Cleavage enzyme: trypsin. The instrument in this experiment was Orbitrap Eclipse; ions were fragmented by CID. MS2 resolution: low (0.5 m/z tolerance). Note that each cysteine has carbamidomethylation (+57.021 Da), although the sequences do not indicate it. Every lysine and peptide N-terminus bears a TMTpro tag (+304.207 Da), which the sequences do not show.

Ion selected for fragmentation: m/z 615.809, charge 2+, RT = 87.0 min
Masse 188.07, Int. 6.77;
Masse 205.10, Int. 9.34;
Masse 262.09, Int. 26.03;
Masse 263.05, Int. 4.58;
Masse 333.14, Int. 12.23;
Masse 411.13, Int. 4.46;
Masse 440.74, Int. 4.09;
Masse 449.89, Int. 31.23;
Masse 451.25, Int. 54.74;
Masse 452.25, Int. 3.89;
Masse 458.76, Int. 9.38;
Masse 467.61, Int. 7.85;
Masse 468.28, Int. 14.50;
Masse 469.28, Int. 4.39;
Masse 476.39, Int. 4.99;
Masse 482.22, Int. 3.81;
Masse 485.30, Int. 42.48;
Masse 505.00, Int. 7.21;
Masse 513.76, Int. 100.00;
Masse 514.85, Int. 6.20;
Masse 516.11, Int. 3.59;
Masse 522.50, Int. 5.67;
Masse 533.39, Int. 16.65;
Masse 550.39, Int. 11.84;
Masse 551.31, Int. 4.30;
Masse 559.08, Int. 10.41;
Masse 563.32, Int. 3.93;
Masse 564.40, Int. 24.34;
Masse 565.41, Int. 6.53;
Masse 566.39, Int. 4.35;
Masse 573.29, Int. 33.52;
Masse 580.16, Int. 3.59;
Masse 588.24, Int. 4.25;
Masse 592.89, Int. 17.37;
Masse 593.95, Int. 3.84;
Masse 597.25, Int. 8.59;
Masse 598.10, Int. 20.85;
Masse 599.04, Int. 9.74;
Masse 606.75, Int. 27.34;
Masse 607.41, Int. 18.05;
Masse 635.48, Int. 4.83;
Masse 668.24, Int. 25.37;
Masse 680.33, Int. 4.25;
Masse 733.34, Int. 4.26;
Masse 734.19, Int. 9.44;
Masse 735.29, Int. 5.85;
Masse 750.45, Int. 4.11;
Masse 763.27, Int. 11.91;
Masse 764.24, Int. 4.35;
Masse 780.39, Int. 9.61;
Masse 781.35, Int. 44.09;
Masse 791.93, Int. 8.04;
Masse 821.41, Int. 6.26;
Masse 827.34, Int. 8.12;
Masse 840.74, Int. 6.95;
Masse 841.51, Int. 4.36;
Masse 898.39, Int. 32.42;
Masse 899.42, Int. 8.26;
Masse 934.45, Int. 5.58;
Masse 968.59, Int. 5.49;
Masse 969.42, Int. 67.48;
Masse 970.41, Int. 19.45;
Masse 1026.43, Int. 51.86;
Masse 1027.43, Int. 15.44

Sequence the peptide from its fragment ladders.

The precursor sits at m/z 615.809 with charge 2+, so the neutral mass is 1229.603 Da.

y fragments, read from the C-terminus, starting with one water and one proton (19.018):
y1 205.10: +186.08 = W
y2 262.09: +56.99 = G
y3 333.14: +71.05 = A
y 763.27: +430.13 = residues left unassigned
Subtracting the last y ion from MH+: 467.34 = Y with the terminal +304.21

b ions read from the N-terminal end; the starting point is a proton (1.007):
b1 468.28: +467.27 = Y with the terminal +304.21
b3 680.33: +212.05 = a gap, perhaps D + P, or L/I + V
b4 827.34: +147.01 = F
b5 898.39: +71.05 = A
b6 969.42: +71.03 = A
b7 1026.43: +57.01 = G
Whole peptide (MH+, less water) minus the last b ion: 186.17 = W

Partial sequence: Y(212.05 Da)FAAGW.

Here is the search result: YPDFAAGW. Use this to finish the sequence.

The gap of 212.05 is PD, calculated 212.080.
Whole peptide: calculated 1229.604 Da, measured 1229.603.

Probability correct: 99%
Interpreted peaks:
* 969.42 = b6
* 1026.43 = b7
* 898.39 = b5
* 606.75 = parent-H2O++
* 262.09 = y2
* 970.41 = b6 isotope
* 1027.43 = b7 isotope
* 468.28 = b1
* 333.14 = y3
* 763.27 = y7
* 205.10 = y1
* 899.42 = b5 isotope
* 827.34 = b4
* 469.28 = b1 isotope
* 764.24 = y7 isotope
* 680.33 = b3